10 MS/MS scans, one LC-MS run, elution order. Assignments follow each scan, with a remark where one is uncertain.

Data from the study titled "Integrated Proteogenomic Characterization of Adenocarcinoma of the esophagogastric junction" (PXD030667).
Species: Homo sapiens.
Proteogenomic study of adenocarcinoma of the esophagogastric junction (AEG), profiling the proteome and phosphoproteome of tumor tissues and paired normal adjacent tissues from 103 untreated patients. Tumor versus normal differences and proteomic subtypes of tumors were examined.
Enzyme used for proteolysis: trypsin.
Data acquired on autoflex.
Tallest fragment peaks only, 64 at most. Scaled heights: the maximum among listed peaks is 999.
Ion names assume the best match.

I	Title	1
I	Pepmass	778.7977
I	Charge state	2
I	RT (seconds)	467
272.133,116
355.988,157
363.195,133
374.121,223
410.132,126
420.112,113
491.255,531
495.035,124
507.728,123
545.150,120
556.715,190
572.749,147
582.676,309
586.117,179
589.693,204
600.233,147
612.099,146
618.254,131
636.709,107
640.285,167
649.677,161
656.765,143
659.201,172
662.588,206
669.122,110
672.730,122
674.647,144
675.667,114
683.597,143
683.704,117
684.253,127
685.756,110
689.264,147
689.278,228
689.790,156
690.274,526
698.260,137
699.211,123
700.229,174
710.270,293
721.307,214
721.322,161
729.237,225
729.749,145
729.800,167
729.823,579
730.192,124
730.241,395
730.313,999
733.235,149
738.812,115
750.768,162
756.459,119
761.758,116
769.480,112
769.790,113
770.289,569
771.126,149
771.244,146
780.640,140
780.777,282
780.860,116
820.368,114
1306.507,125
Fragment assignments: b8-NH3++ at 410.132, y5+ at 491.255, b5-H2O+ at 545.150, b12-H3PO4++ at 556.715, y14++ at 710.270, y7+ at 721.307, prec-H3PO4++ at 729.823, prec-H2O++ at 769.790, prec-NH3++ at 770.289, y8+ at 820.368
Peptide: HNS[+79.9663]GSSSVDDGSATR
Certainty: 0.50
Alternative assignments: HNSGS[+79.9663]SSVDDGSATR (0.20); HNSGSS[+79.9663]SVDDGSATR (0.10); HNSGSSS[+79.9663]VDDGSATR (0.10)

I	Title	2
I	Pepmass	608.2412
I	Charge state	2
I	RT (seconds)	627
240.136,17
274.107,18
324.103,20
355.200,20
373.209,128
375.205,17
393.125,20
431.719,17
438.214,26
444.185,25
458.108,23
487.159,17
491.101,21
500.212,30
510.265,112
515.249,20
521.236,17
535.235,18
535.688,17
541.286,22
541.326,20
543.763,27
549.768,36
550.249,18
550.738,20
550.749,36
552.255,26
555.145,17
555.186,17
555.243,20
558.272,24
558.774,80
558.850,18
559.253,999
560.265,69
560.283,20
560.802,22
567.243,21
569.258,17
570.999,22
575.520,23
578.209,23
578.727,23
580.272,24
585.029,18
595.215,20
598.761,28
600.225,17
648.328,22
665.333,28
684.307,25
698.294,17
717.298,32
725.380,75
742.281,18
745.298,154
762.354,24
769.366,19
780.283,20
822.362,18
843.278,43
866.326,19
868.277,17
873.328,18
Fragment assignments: b2+ at 324.103, y3-H2O+ at 355.200, y3+ at 373.209, b3-H3PO4+ at 393.125, b3+ at 491.101, prec-H3PO4++ at 559.253, y7+ at 725.380, b7-H3PO4+ at 745.298, b7+ at 843.278
Peptide: S[+79.9663]RS[+79.9663]PSPAPEK
Certainty: 0.85
Alternative assignments: something else (0.15)
Precursor mass error: -4.6 ppm
Intensity explained: 52%

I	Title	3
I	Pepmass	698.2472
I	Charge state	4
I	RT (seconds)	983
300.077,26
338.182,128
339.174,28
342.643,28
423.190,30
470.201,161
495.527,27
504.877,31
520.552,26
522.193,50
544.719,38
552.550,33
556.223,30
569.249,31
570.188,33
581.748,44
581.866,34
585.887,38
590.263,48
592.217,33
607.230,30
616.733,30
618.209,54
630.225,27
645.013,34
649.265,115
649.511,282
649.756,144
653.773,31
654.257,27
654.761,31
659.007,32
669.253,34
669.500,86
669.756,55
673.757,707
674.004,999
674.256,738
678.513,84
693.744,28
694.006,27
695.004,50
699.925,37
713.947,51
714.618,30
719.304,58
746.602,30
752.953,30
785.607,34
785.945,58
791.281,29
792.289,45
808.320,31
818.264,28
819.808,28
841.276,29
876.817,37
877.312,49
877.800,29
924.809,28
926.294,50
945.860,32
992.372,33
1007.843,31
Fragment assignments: y2+ at 338.182, y7++ at 470.201, y9++ at 556.223, b10-H3PO4++ at 581.748, y4+ at 590.263, prec-H3PO4++++ at 673.757, prec-H3PO4++++ iso1 at 674.004, prec-H3PO4++++ iso2 at 674.256, prec-H2O++++ at 693.744, prec-NH3++++ at 694.006, y5+ at 719.304, y18+++ at 746.602, b13-H3PO4++ at 791.281, b20+++ at 818.264, b14-H3PO4++ at 819.808, b15-H3PO4++ at 877.312, y15-NH3++ at 924.809, b15++ at 926.294, y17-H3PO4++ at 992.372, b16++ at 1007.843
Peptide: RNS[+79.9663]DRSEDGYHS[+79.9663]DGDYGEHDYR
Certainty: 0.40
Alternative assignments: RNSDRS[+79.9663]EDGYHS[+79.9663]DGDYGEHDYR (0.25); RNSDRSEDGY[+79.9663]HS[+79.9663]DGDYGEHDYR (0.15); something else (0.20)

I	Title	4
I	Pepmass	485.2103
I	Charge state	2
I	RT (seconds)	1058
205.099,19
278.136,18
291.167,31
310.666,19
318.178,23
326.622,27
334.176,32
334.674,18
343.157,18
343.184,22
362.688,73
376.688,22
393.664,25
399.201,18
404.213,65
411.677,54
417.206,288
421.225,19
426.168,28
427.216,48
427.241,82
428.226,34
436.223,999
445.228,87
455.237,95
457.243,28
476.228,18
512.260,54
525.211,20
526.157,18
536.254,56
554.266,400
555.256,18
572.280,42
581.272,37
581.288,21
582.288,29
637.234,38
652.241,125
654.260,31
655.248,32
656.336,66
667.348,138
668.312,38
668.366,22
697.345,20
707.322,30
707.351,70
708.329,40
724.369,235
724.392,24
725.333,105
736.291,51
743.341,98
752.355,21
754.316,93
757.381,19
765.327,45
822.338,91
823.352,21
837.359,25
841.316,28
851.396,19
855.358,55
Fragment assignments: b2+ at 205.099, y3+ at 291.167, b3+ at 318.178, y6++ at 326.622, y7-H3PO4++ at 334.176, y8-H3PO4++ at 362.688, y8++ at 411.677, y5-H3PO4+ at 417.206, a4+ at 427.241, prec-H3PO4++ at 436.223, b4+ at 455.237, b5+ at 512.260, y6-H3PO4+ at 554.266, b6-H3PO4+ at 581.288, y6+ at 652.241, y7-H3PO4+ at 667.348, b7-H3PO4+ at 668.312, y8-H3PO4+ at 724.369, b8-H3PO4+ at 725.333, y7+ at 765.327, y8+ at 822.338
Peptide: FGLHGS[+79.9663]SGK
Certainty: 0.85
Alternative assignments: FGLHGSS[+79.9663]GK (0.10)
Precursor mass error: -5.8 ppm
Intensity explained: 66%

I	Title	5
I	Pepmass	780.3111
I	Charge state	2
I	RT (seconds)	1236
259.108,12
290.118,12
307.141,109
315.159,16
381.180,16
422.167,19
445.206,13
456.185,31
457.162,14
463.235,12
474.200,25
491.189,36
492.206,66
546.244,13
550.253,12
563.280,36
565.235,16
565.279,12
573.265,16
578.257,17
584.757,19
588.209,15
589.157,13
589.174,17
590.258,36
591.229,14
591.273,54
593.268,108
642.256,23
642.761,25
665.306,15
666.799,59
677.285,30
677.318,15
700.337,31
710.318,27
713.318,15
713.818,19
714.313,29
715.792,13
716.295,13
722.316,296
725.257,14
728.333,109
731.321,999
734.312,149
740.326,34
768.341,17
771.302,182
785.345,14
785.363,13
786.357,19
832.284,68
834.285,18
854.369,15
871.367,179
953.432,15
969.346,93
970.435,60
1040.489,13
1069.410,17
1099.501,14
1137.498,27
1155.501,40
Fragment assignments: b2-H2O+ at 259.108, y2-NH3+ at 290.118, y2+ at 307.141, y3+ at 422.167, b4-H2O+ at 474.200, y4-H3PO4+ at 491.189, b4+ at 492.206, a5+ at 563.280, b5-H2O+ at 573.265, b11-H3PO4++ at 578.257, y4+ at 589.174, y5-H3PO4+ at 590.258, b5+ at 591.273, y11-H3PO4++ at 593.268, y11++ at 642.256, y11++ iso1 at 642.761, y12-H3PO4++ at 666.799, y6-H3PO4+ at 677.285, a6+ at 700.337, b6-H2O+ at 710.318, y12++ at 715.792, y12++ iso1 at 716.295, b6+ at 728.333, prec-H3PO4++ at 731.321, y7-H3PO4+ at 734.312, b7-NH3+ at 768.341, prec-H2O++ at 771.302, b7+ at 785.363, y7+ at 832.284, b8-H2O+ at 854.369, y8-H3PO4+ at 871.367, b9-H2O+ at 953.432, y8+ at 969.346, y9-H3PO4+ at 970.435, b10-H3PO4+ at 1040.489, b11-H3PO4+ at 1155.501
Peptide: EFSQVHGSVS[+79.9663]DC[+57.0215]K
Certainty: 0.90
Alternative assignments: EFSQVHGS[+79.9663]VSDC[+57.0215]K (0.10)
Precursor mass error: -3.0 ppm
Intensity explained: 78%

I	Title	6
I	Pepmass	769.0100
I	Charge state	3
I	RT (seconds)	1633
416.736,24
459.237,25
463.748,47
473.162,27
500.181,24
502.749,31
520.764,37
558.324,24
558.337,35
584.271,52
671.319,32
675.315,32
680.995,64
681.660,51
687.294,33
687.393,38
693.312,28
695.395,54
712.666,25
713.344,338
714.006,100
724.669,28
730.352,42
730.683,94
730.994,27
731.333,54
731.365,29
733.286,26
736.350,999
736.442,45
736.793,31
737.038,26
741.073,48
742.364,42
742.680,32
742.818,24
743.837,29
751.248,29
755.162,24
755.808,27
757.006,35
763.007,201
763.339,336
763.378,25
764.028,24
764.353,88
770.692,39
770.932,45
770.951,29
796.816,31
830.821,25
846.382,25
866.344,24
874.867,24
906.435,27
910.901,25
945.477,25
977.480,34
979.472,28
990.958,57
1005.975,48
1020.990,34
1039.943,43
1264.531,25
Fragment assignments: y9++ at 520.764, y5+ at 558.337, b12-H3PO4++ at 584.271, y12++ at 671.319, y19+++ at 680.995, y6+ at 695.395, y20+++ at 713.344, prec-H3PO4+++ at 736.350, prec-H2O+++ at 763.007, prec-NH3+++ at 763.339, y14++ at 763.378, b15-H2O++ at 796.816, y18++ at 977.480, y19++ at 1020.990
Peptide: S[+79.9663]PSGSQRPSVSDDTEHLVNGR
Certainty: 0.90
Alternative assignments: n/a
Precursor mass error: -2.2 ppm
Intensity explained: 56%

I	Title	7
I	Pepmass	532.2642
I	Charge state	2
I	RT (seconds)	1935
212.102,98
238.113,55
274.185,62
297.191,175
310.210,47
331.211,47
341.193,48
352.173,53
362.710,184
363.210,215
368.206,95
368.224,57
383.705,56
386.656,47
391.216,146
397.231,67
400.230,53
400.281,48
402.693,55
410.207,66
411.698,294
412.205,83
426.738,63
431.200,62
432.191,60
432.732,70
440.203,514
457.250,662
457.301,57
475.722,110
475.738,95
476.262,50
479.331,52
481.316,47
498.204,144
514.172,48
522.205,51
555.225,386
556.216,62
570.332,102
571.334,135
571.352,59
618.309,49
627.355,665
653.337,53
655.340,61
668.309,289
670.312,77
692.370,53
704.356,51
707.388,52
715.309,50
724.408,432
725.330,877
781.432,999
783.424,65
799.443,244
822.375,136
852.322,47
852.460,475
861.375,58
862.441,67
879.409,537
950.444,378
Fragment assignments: int. GPG at 212.102, y2+ at 274.185, y3+ at 331.211, y8-H3PO4++ at 362.710, y9-H3PO4++ at 391.216, y4-H3PO4+ at 400.230, y8-H2O++ at 402.693, y8++ at 411.698, y10-H3PO4++ at 426.738, y9-H2O++ at 431.200, y9++ at 440.203, y5-H3PO4+ at 457.250, y10++ at 475.722, y4+ at 498.204, y5+ at 555.225, y6-H3PO4+ at 570.332, y7-H3PO4+ at 627.355, y6+ at 668.309, b9-H3PO4+ at 692.370, b8-H2O+ at 715.309, y8-H3PO4+ at 724.408, y7+ at 725.330, y9-H3PO4+ at 781.432, y8+ at 822.375, y10-H3PO4+ at 852.460, y9+ at 879.409, y10+ at 950.444
Peptide: IAGPGLGS[+79.9663]GVR
Certainty: 0.99
Alternative assignments: n/a
Precursor mass error: -7.9 ppm
Intensity explained: 74%

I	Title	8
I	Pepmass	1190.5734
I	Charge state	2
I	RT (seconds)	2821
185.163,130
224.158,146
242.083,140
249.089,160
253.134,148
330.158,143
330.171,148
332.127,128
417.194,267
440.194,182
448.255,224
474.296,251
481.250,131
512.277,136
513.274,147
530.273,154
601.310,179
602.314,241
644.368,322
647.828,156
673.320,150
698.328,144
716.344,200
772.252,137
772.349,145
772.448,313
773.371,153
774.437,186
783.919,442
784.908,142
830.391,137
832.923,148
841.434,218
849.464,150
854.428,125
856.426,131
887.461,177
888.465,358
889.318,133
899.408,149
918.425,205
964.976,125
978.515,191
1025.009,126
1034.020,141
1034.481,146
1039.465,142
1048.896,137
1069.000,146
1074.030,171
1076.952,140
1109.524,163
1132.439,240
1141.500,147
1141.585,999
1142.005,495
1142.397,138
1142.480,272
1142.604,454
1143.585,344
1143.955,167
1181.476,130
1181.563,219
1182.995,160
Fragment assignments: b3+ at 330.171, b4+ at 417.194, y4+ at 448.255, b5-H2O+ at 512.277, b5+ at 530.273, b6+ at 601.310, y6+ at 644.368, b7-H2O+ at 698.328, b7+ at 716.344, y7+ at 772.448, b8+ at 773.371, y16-H3PO4++ at 783.919, b9+ at 830.391, y16++ at 832.923, y17-H3PO4++ at 841.434, y8+ at 887.461, b10-H2O+ at 899.408, prec-H3PO4++ at 1141.585, prec-H2O++ at 1181.563
Peptide: SLESLADGGSAS[+79.9663]PIKDQPVMAVK
Certainty: 0.70
Alternative assignments: SLESLADGGS[+79.9663]ASPIKDQPVMAVK (0.30)

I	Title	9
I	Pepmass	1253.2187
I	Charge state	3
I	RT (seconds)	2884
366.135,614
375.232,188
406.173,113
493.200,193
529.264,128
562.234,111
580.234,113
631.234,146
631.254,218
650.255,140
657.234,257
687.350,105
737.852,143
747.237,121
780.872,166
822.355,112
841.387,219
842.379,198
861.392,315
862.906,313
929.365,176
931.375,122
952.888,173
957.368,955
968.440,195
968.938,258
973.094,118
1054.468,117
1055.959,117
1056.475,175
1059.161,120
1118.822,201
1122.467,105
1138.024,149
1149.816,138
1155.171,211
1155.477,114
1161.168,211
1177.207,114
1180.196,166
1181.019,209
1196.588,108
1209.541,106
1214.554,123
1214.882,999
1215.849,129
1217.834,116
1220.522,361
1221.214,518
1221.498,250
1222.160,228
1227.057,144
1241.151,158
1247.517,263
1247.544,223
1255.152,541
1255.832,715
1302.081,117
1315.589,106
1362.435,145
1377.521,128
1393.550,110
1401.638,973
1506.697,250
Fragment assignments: b3+ at 406.173, b4+ at 493.200, b5-H2O+ at 562.234, b5+ at 580.234, y6+ at 687.350, b6+ at 747.237, y14++ at 780.872, y8+ at 861.392, b8+ at 957.368, y17++ at 968.440, y17++ iso1 at 968.938, b10+ at 1155.477, y11-H2O+ at 1214.554, prec-NH3+++ at 1247.544, y24++ at 1302.081
Peptide: NYQSSS[+79.9663]PLPTVGSSYSSPDYSLQHFSSSPESQAR
Certainty: 0.85
Alternative assignments: something else (0.15)
Precursor mass error: +3.3 ppm
Intensity explained: 22%

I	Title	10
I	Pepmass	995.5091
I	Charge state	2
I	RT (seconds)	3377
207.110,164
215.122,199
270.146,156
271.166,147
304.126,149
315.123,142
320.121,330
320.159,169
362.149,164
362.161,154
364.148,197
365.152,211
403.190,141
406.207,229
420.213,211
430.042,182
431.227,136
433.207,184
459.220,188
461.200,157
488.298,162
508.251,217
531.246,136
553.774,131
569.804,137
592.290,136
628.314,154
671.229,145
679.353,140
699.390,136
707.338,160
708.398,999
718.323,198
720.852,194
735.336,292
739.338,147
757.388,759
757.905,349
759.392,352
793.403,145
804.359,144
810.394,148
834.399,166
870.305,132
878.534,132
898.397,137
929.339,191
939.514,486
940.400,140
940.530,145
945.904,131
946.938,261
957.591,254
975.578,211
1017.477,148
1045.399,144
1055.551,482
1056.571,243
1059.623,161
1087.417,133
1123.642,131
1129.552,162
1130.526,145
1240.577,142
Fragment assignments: a2+ at 207.110, b3+ at 364.148, b4-H2O+ at 459.220, y10-H2O++ at 569.804, y13-H3PO4++ at 708.398, y13++ at 757.388, b7+ at 834.399, y9-H3PO4+ at 957.591, y9+ at 1055.551, b10+ at 1129.552
Peptide: SFELPPYTPPPILS[+79.9663]PVR
Certainty: 0.85
Alternative assignments: something else (0.15)
Precursor mass error: +1.2 ppm
Intensity explained: 26%